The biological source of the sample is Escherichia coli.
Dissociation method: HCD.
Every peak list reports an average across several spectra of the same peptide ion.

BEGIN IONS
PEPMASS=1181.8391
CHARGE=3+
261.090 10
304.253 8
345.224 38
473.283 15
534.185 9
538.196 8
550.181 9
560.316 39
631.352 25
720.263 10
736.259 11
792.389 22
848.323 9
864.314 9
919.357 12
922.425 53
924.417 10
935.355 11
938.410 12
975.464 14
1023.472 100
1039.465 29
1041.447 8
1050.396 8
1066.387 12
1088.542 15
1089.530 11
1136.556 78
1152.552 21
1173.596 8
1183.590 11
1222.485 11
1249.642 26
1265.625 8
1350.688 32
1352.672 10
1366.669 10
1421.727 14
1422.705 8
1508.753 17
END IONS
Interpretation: GSMEEWQAM[Oxidation]GVMNYEM[Oxidation]ESATLLTMC[Carbamidomethyl]ASQGLR (prob. 30%); or GSMEEWQAM[Oxidation]GVM[Oxidation]NYEMESATLLTMC[Carbamidomethyl]ASQGLR (prob. 25%); or GSM[Oxidation]EEWQAMGVMNYEM[Oxidation]ESATLLTMC[Carbamidomethyl]ASQGLR (prob. 20%); or GSM[Oxidation]EEWQAMGVM[Oxidation]NYEMESATLLTMC[Carbamidomethyl]ASQGLR (prob. 15%)
Protein: Uridine phosphorylase (udp, P12758)
Position in protein: 182-212
Peaks accounted for, taking the likeliest candidate: int. ME (261.09), y3 (345.22), y4 (473.28), b5 (534.19), int. MNYE (538.20), y5 (560.32), y6 (631.35), b6 (720.26), b7 (848.32), b8 (919.36), y8 (922.43), y9 (1023.47), b9 (1066.39), y10 (1136.56), b11 (1222.49), y11 (1249.64), y12 (1350.69), y13 (1421.73), y14 (1508.75)